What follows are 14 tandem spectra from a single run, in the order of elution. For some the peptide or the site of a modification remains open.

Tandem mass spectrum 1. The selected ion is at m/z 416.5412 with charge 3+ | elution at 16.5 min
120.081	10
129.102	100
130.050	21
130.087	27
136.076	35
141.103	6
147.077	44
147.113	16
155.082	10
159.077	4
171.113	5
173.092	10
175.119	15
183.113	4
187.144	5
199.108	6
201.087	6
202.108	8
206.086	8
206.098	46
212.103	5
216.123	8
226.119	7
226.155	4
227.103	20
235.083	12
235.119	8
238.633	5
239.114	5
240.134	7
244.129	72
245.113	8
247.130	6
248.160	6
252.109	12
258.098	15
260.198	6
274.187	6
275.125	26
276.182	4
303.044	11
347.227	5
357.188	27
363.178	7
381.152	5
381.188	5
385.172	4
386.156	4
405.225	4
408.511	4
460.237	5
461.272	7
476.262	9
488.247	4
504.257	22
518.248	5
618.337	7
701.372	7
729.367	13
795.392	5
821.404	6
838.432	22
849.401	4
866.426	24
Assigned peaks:
129.102,y1-H2O
136.076,imm Y
130.087,y1-NH3
147.113,y1
235.083,b2-NH3
252.109,b2
461.272,y4
260.198,y2
347.227,y3
381.152,b3
Peptide call: NHEKYDNSLK
Confidence: 90%
Modifications: none
Calculated mass: 1246.5942 Da
Share of listed intensity explained: 27%
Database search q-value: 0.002
Precursor neutral mass: 1246.602 Da
Residues whose order the peaks leave open: N1-H2, K4-D6

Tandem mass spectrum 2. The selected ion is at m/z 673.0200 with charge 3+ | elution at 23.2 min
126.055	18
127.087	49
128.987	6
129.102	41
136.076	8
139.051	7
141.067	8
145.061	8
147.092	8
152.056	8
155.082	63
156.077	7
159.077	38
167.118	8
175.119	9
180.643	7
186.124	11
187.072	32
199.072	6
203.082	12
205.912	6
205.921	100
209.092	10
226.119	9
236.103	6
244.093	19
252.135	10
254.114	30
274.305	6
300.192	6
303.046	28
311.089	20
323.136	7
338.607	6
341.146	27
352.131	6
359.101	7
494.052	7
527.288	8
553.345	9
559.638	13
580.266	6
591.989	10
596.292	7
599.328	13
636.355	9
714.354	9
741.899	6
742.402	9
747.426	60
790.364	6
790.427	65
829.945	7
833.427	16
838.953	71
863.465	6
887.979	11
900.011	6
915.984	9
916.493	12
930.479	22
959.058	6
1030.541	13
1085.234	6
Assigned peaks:
838.953,y17^2
790.427,y16^2
747.426,y7
159.077,a2
187.072,b2
341.146,b4
244.093,b3
1030.541,y10
916.493,y19^2+i
252.135,internal-GPP
591.989,y18^3
226.119,internal-AGP
915.984,y19^2
553.345,y5
742.402,y15^2+i
323.136,b4-H2O
829.945,y17-H2O^2
300.192,y3
741.899,y15^2
Peptide call: DAGPPPGAAPRPADGHPRPLA
Confidence: 90%
Modifications: none
Calculated mass: 2016.0290 Da
Share of listed intensity explained: 39%
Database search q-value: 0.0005
Precursor neutral mass: 2016.038 Da
Residues whose order the peaks leave open: D1-A2, G7-R11, P12-D14, G15-H16, P17-R18, P19-A21

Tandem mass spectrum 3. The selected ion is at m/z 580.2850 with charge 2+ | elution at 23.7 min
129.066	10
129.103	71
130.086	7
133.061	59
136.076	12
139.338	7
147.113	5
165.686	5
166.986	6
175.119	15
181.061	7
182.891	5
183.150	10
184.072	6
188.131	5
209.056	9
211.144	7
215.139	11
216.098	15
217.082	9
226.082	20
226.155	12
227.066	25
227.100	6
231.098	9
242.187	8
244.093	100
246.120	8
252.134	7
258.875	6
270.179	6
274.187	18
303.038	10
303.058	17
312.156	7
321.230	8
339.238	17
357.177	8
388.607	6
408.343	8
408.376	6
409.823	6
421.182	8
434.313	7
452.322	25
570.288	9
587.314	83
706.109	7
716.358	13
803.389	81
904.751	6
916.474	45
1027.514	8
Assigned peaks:
244.093,b2
587.314,y5
803.389,y7
916.474,y8
227.066,b2-NH3
226.082,b2-H2O
274.187,y2
175.119,y1
216.098,a2
716.358,y6
217.082,internal-SE
570.288,y5-NH3
357.177,b3
1027.514,y9-NH3
Peptide call: DQLSEPSEVR
Confidence: 99%
Modifications: none
Calculated mass: 1158.5517 Da
Share of listed intensity explained: 51%
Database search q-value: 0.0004
Precursor neutral mass: 1158.555 Da
Residues whose order the peaks leave open: D1-Q2, P6-E8

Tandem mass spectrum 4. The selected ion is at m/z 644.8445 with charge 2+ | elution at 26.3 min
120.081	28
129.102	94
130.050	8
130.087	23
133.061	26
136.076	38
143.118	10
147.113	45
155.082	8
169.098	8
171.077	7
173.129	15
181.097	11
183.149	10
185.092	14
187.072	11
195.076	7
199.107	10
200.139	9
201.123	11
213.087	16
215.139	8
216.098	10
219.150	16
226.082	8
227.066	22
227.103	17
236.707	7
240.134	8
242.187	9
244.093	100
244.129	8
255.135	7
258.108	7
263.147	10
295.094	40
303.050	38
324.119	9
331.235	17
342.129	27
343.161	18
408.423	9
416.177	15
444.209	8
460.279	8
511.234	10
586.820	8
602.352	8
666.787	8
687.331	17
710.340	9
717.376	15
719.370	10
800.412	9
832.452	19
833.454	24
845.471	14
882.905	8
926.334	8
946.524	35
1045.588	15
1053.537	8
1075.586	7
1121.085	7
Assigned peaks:
244.093,b2
129.102,y1-H2O
147.113,y1
946.524,y9
130.087,y1-NH3
227.066,b2-NH3
343.161,b3
331.235,y3
687.331,b6
1045.588,y10
717.376,y7
845.471,y8
216.098,a2
242.187,y2-H2O
460.279,y4
602.352,y6
226.082,b2-H2O
444.209,b4
258.108,internal-DAA
Peptide call: DQVTKDAAEAIK
Confidence: 99%
Modifications: none
Calculated mass: 1287.6670 Da
Share of listed intensity explained: 44%
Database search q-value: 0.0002
Precursor neutral mass: 1287.674 Da
Residues whose order the peaks leave open: D1-Q2, A10-I11

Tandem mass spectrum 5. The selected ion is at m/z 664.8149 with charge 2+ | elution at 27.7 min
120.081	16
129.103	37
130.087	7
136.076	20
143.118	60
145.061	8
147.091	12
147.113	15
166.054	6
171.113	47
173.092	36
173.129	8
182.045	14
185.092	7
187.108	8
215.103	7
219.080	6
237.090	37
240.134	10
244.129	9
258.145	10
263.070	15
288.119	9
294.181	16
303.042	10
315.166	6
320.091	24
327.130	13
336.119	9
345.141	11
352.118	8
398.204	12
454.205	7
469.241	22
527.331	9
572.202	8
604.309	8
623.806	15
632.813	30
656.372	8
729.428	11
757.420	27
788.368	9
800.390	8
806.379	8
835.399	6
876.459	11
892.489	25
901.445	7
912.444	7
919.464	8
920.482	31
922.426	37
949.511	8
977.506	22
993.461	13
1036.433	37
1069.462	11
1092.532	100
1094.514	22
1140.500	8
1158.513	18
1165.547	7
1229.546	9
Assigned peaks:
1092.532,b10
143.118,a2
171.113,b2
237.090,y2
173.092,y2-CH4SO
920.482,b8
632.813,p-CH4SO^2
757.420,b7
892.489,a8
320.091,internal-GDM[Oxidation]
1094.514,y10-CH4SO
977.506,b9
136.076,imm Y
1158.513,y10
263.070,internal-DM[Oxidation]
729.428,a7
345.141,y4-CH4SO
258.145,b3
240.134,b3-H2O
1229.546,y11
288.119,y3-CH4SO
336.119,internal-YGD
527.331,b5
352.118,y3
656.372,b6
1140.500,y10-H2O
949.511,a9
572.202,y5
1165.547,y11-CH4SO
219.080,y2-H2O
Peptide call: VASLRETYGDM[Oxidation]A
Confidence: 99%
Modifications: oxidation on M11
Calculated mass: 1327.6078 Da
Share of listed intensity explained: 60%
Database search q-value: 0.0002
Precursor neutral mass: 1327.615 Da
Residues whose order the peaks leave open: L4-R5, M11-A12

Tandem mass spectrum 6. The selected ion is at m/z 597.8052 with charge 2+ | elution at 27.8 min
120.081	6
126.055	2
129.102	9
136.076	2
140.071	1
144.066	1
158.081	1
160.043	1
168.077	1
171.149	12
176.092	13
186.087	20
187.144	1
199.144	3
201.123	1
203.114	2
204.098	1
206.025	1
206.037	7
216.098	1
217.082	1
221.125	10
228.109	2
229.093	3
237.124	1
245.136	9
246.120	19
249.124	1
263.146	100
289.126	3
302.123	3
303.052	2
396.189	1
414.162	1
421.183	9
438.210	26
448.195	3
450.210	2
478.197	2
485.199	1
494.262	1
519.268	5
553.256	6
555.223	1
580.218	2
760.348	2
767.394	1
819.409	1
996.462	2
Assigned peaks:
171.149,a2
120.081,imm F
199.144,b2
996.462,y9
494.262,y4
767.394,y7
237.124,y2
Peptide call: VVDNTTAKEFA
Confidence: 65%
Precursor neutral mass: 1193.596 Da

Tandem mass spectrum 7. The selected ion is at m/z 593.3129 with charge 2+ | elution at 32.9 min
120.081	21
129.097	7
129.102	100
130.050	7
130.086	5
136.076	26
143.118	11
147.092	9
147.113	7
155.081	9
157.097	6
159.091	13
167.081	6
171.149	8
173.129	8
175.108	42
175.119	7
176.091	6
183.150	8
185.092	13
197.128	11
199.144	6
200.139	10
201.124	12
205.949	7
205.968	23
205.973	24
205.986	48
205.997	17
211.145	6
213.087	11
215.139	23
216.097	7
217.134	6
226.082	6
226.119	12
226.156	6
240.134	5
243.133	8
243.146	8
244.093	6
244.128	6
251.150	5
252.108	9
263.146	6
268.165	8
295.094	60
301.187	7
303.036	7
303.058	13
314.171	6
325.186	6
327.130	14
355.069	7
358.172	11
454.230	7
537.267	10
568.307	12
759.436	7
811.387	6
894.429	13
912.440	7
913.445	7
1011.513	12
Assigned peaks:
175.108,y2
894.429,b8-H2O
568.307,b5
1011.513,b9
226.119,b2-NH3
358.172,b3
243.146,b2
913.445,b8+i
912.440,b8
811.387,b7
157.097,y2-H2O
Peptide call: NKDPLNETVVG
Confidence: 85%
Modifications: none
Calculated mass: 1184.6037 Da
Share of listed intensity explained: 16%
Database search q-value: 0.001
Precursor neutral mass: 1184.611 Da
Residues whose order the peaks leave open: N1-K2, P4-L5, N6-E7, V10-G11

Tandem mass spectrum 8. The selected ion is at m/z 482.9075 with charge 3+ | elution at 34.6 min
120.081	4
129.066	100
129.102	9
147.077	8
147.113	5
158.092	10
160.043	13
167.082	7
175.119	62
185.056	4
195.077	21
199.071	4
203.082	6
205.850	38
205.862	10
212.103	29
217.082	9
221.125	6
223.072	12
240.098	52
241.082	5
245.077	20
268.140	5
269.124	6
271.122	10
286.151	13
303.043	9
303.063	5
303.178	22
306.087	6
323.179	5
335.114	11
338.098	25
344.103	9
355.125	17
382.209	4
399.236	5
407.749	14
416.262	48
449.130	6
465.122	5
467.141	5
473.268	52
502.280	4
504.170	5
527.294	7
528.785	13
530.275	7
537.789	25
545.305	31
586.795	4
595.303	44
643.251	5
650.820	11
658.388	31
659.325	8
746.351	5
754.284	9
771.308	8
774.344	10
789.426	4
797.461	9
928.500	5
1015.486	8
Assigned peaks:
175.119,y1
240.098,b2-H2O
473.268,y7^2
416.262,y3
595.303,y9^2
545.305,y4
658.388,y5
537.789,y8^2
303.178,y2
245.077,internal-DE
355.125,b3-H2O
407.749,y6^2
528.785,y8-H2O^2
286.151,y2-NH3
650.820,y10-NH3^2
158.092,y1-NH3
797.461,y6-NH3
217.082,internal-DE-CO
771.308,b6-H2O
527.294,y4-H2O
530.275,internal-EMRL
928.500,y7-NH3
399.236,y3-NH3
241.082,b2-NH3
586.795,y9-NH3^2
Peptide call: EQDEMRLELQR
Confidence: 99%
Modifications: none
Calculated mass: 1445.6933 Da
Share of listed intensity explained: 54%
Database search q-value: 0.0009
Precursor neutral mass: 1445.701 Da
Residues whose order the peaks leave open: E1-Q2

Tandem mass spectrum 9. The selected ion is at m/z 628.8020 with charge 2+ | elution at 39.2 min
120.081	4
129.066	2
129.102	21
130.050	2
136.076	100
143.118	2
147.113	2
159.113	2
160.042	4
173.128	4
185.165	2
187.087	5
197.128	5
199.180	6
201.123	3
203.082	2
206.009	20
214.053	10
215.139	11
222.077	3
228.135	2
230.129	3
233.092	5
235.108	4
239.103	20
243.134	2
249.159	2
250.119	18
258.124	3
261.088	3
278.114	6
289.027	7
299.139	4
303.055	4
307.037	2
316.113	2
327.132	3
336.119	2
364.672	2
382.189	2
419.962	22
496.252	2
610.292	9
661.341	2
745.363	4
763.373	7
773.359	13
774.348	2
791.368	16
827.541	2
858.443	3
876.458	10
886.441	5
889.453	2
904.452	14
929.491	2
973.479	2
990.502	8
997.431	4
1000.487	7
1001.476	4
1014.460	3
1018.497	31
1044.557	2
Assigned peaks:
136.076,imm Y
1018.497,b8
239.103,y2
250.119,internal-NY-CO
791.368,b6
904.452,b7
773.359,b6-H2O
215.139,a2
876.458,a7
610.292,b5-H2O
990.502,a8
763.373,a6
1000.487,b8-H2O
278.114,internal-NY
886.441,b7-H2O
1001.476,b8-NH3
997.431,y8-NH3
1014.460,y8
228.135,internal-LN
243.134,b2
496.252,b4-H2O
336.119,y3-NH3
774.348,b6-NH3
Peptide call: ELDRNYLNYG
Confidence: 75%
Precursor neutral mass: 1255.589 Da

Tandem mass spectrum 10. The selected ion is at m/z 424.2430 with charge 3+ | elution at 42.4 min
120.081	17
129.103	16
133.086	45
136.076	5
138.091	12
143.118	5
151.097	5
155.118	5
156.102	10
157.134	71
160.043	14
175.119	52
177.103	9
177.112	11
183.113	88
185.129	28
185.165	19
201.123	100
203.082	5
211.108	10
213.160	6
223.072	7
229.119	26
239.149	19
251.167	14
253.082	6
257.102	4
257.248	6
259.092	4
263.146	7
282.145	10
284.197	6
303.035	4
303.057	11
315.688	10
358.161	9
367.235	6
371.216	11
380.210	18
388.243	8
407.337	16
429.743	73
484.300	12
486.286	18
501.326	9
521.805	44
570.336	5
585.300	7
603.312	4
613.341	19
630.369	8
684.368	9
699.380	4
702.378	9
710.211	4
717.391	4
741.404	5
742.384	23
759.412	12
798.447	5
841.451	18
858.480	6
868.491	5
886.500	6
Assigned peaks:
201.123,a2
429.743,y7^2
157.134,internal-AI-CO
175.119,y1
521.805,y9^2
185.129,internal-AI
229.119,b2
742.384,y6-NH3
613.341,y5-NH3
185.165,internal-IV-CO
486.286,y8^2
841.451,y7-NH3
380.210,y6^2
251.167,y4^2
759.412,y6
484.300,y4-NH3
371.216,y3-NH3
211.108,b2-H2O
282.145,b3-H2O
315.688,y5^2
501.326,y4
358.161,internal-VEE
388.243,y3
630.369,y5
284.197,internal-VAI
858.480,y7
213.160,internal-IV
741.404,y6-H2O
259.092,internal-EE
Peptide call: EVAIVEELGRR
Confidence: 99%
Modifications: none
Calculated mass: 1269.7041 Da
Share of listed intensity explained: 62%
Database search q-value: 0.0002
Precursor neutral mass: 1269.707 Da
Residues whose order the peaks leave open: E1-V2, G9-R10

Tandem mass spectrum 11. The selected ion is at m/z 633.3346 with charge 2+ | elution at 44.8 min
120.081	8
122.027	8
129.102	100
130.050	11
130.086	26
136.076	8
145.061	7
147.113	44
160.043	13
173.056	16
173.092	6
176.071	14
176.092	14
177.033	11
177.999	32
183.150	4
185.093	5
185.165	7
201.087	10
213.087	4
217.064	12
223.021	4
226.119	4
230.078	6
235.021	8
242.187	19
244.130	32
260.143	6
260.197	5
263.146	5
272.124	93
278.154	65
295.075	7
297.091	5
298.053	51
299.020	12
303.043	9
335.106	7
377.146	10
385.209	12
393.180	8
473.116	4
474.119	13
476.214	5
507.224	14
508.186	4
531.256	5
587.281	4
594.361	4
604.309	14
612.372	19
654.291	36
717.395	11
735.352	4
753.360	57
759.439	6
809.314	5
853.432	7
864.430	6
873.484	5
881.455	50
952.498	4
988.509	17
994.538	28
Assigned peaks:
129.102,y1-H2O
272.124,b3
278.154,y2
753.360,y6
881.455,y7
147.113,y1
654.291,y5
244.130,a3
994.538,y8
130.086,y1-NH3
612.372,b6
242.187,internal-IK
988.509,b9
173.056,b2
507.224,y4
385.209,b4
377.146,internal-FND
120.081,imm F
393.180,y3
145.061,a2
260.143,y2-H2O
230.078,internal-ND
759.439,b7
864.430,y7-NH3
476.214,internal-VFND
873.484,b8
735.352,y6-H2O
594.361,b6-H2O
508.186,internal-FNDM
Peptide call: DGVIKVFNDMK
Confidence: 99%
Modifications: none
Calculated mass: 1264.6486 Da
Share of listed intensity explained: 68%
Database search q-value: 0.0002
Precursor neutral mass: 1264.655 Da
Residues whose order the peaks leave open: D1-G2

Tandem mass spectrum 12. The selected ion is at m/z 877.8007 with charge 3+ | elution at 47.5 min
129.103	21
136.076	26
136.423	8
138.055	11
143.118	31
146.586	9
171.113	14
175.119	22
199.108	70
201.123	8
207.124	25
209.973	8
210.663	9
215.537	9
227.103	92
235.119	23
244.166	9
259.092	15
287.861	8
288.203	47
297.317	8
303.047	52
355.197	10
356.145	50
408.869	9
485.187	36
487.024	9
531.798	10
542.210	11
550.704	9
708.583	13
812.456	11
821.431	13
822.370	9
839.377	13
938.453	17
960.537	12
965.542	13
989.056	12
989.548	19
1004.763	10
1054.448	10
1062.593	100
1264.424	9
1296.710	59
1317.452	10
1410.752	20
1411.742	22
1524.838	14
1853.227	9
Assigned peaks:
1062.593,y9
1296.710,y11
356.145,internal-PEE
288.203,y2
485.187,internal-PEEE
143.118,a2
136.076,imm Y
175.119,y1
1410.752,y12
171.113,b2
965.542,y8
989.056,y18^2
960.537,y17^2
542.210,internal-PEEEG
355.197,internal-GPTV
531.798,y9^2
Peptide call: AVPEEEGPTVVLNPHPSLGYKEIR
Confidence: 90%
Modifications: none
Calculated mass: 2630.3704 Da
Share of listed intensity explained: 44%
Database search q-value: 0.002
Precursor neutral mass: 2630.380 Da
Residues whose order the peaks leave open: A1-V2, P3-E6, P8-L12, P14-H15, S17-E22

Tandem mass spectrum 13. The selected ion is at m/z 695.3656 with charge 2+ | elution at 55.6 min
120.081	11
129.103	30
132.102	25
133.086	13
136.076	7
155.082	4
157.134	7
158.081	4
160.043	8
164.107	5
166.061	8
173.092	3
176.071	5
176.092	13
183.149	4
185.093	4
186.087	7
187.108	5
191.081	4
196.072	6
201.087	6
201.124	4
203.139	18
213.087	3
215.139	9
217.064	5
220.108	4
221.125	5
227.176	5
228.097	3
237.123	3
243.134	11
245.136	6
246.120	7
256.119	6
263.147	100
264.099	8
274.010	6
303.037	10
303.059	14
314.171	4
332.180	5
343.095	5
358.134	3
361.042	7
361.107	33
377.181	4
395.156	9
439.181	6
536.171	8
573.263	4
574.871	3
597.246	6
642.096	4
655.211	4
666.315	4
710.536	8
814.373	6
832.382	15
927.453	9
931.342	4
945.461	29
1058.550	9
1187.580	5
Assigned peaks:
945.461,b10
132.102,y1
203.139,y2
832.382,b9
927.453,b10-H2O
1058.550,b11
814.373,b9-H2O
332.180,y3
1187.580,b12
314.171,y3-H2O
573.263,b6
358.134,internal-DGNA
Peptide call: KDGNASGTTLLEAL
Confidence: 90%
Modifications: none
Calculated mass: 1388.7147 Da
Share of listed intensity explained: 22%
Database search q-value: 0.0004
Precursor neutral mass: 1388.717 Da
Residues whose order the peaks leave open: K1-S6, G7-T9

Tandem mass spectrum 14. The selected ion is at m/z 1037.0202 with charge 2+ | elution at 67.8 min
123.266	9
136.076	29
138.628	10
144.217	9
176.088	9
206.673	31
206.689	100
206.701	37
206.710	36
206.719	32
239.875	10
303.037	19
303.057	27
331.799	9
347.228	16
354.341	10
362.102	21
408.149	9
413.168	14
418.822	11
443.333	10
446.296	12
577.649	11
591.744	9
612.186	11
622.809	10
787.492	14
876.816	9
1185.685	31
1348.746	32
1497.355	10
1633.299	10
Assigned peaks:
1348.746,y13
1185.685,y12
136.076,imm Y
362.102,b3
347.228,y3
787.492,y7
446.296,y4
Peptide call: DDMYSLYGGNAVVELVTVK
Confidence: 90%
Modifications: none
Calculated mass: 2072.0136 Da
Share of listed intensity explained: 25%
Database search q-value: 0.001
Precursor neutral mass: 2072.026 Da
Residues whose order the peaks leave open: D1-M3, Y4-L6, G8-V12, V13-L15, T17-K19

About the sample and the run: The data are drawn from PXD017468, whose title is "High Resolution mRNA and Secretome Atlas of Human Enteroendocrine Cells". The analysed material came from Homo sapiens. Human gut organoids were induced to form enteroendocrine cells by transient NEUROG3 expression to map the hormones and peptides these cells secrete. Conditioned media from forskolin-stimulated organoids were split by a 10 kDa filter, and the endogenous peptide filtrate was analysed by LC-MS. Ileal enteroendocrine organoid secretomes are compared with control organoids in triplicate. Sample details: material: organoid conditioned medium; treatment: forskolin; dose: 10 µM; time: 24 h secretion after 5 days differentiation; extract: 10 kDa filtrate, endogenous peptides. Enzymatic digestion was performed using trypsin. Fragmentation by HCD; spectra measured on Q Exactive HF.